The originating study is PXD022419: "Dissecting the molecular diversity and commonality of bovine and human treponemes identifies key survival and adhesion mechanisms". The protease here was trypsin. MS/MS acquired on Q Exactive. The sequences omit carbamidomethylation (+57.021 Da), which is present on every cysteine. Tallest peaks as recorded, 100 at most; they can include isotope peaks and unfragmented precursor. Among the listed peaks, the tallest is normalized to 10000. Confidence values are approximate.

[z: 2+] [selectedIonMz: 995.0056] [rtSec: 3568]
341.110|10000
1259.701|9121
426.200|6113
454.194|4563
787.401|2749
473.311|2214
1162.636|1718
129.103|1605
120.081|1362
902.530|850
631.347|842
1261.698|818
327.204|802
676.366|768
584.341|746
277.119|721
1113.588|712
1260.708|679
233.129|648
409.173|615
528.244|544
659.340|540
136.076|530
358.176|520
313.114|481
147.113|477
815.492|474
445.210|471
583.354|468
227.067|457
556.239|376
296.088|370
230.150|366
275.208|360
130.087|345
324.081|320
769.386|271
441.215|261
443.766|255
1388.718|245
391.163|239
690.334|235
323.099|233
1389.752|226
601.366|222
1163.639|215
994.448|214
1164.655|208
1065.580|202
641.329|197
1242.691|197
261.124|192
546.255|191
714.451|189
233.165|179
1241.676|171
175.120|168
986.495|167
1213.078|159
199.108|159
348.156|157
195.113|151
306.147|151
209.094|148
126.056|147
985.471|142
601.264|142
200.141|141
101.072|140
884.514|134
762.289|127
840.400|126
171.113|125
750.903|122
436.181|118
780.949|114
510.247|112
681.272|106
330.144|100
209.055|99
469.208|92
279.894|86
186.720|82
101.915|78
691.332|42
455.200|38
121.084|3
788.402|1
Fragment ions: 101.072 (immonium Q), 120.081 (immonium F), 121.084 (immonium F iso1), 129.103 (y(1)-18), 130.087 (y(1)-17), 136.076 (immonium Y), 147.113 (y(1)), 171.113 (internal PT-28), 195.113 (internal PP), 199.108 (internal PT), 209.055 (b(2)-18), 227.067 (b(2)), 230.150 (internal TK), 233.129 (internal PY-28), 261.124 (internal PY), 275.208 (y(2)), 277.119 (internal FE), 313.114 (a(3)), 323.099 (b(3)-18), 324.081 (b(3)-17), 327.204 (internal PTK), 330.144 (internal PYS-18), 341.110 (b(3)), 348.156 (internal PYS), 358.176 (internal PPY), 426.200 (a(4)), 436.181 (b(4)-18), 445.210 (internal PPYS), 454.194 (b(4)), 455.200 (b(4) iso1), 473.311 (y(4)), 546.255 (internal PPYST), 583.354 (y(5)-18), 584.341 (y(5)-17), 601.264 (b(5)), 601.366 (y(5)), 659.340 (internal PPYSTL), 714.451 (y(6)), 815.492 (y(7)), 884.514 (y(8)-18), 902.530 (y(8)), 986.495 (precursor-17^2), 1259.701 (y(11)), 1260.708 (y(11) iso1)
ID: [-17.0265]-QDNLFEPPYSTLQPTKK (confidence 0.99)
Modified residues: cyclisation to pyroglutamate on the N-terminus
Monoisotopic mass: 1987.9891 Da
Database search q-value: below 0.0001
Source protein: ArgE/DapE family peptidase (HMPREF9195_02074, A0AA87TE75)
Residues: 250-266
Order not fixed by the main ion series: Q1-D2, P7-Y9, P14-T15